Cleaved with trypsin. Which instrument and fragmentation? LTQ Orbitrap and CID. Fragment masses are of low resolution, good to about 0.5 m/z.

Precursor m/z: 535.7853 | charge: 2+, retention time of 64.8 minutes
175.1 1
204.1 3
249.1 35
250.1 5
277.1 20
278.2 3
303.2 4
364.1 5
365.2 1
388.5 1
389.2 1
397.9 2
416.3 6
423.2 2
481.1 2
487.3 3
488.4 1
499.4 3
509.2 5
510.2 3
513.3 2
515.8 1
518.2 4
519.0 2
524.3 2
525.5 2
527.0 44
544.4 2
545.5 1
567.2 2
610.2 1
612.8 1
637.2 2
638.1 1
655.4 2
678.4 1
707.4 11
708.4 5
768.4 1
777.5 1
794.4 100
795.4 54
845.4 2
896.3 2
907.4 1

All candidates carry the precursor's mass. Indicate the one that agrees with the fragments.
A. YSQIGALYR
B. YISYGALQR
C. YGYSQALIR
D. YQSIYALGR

B
Matching b and y ions: 3 for A, 15 for B, 3 for C and 5 for D.

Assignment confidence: 99%
Explained peaks: {"y7": 794.4, "y7+i": 795.4, "parent-18^2": 527.0, "a2": 249.1, "b2": 277.1, "y6": 707.4, "y3": 416.3, "b4-18": 509.2, "b3": 364.1, "y6+i": 708.4, "y2": 303.2, "y4": 487.3, "y7^2": 397.9, "b6": 655.4, "y5": 544.4, "y1": 175.1, "b7": 768.4, "b3+i": 365.2}